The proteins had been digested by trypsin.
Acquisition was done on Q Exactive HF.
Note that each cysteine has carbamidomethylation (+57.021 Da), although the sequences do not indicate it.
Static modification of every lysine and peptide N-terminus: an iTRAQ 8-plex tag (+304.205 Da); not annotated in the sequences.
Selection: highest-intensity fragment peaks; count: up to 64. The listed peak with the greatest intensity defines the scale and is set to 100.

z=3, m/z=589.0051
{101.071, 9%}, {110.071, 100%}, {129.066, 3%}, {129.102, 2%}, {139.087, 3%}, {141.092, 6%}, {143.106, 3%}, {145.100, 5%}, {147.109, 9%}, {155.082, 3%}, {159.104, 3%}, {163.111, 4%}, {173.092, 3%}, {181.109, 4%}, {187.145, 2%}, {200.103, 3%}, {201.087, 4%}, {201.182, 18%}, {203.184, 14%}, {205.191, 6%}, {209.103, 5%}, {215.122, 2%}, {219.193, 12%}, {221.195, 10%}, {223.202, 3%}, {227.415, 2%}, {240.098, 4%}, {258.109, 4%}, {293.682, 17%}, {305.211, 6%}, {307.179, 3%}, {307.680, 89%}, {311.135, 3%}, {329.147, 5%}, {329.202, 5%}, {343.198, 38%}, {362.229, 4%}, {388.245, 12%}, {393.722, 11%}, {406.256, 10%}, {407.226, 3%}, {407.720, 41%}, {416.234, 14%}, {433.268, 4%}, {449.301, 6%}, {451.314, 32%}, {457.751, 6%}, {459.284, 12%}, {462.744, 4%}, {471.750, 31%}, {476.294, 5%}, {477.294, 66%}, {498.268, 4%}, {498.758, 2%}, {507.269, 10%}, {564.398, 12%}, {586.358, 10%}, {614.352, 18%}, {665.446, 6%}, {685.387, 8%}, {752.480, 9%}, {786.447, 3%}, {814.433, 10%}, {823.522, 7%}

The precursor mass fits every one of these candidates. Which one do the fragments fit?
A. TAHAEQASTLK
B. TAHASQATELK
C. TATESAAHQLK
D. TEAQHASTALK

A, that is, TAHAEQASTLK.

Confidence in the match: confident, 99%
Peak labels:
| m/z | ion |
|---|---|
| 451.31 | y1 |
| 564.40 | y2 |
| 665.45 | y3 |
| 752.48 | y4 |
| 823.52 | y5 |
| 476.29 | y6++ |
| 406.26 | b1 |
| 477.29 | b2 |
| 614.35 | b3 |
| 307.68 | b3++ |
| 685.39 | b4 |
| 343.20 | b4++ |
| 814.43 | b5 |
| 407.72 | b5++ |
| 471.75 | b6++ |
| 507.27 | b7++ |
| 459.28 | b2-H2O |
| 462.74 | b6-H2O++ |
| 498.27 | b7-H2O++ |
| 498.76 | b7-NH3++ |
| 449.30 | a2 |
| 586.36 | a3 |
| 173.09 | int(AE-CO) |
| 181.11 | int(AH-CO) |
| 200.10 | int(QA) |
| 201.09 | int(AE) |
| 209.10 | int(AH) |
| 240.10 | int(EQ-H2O) |
| 258.11 | int(EQ) |
| 101.07 | immonium Q |
| 110.07 | immonium H |
| 305.21 | tag ion |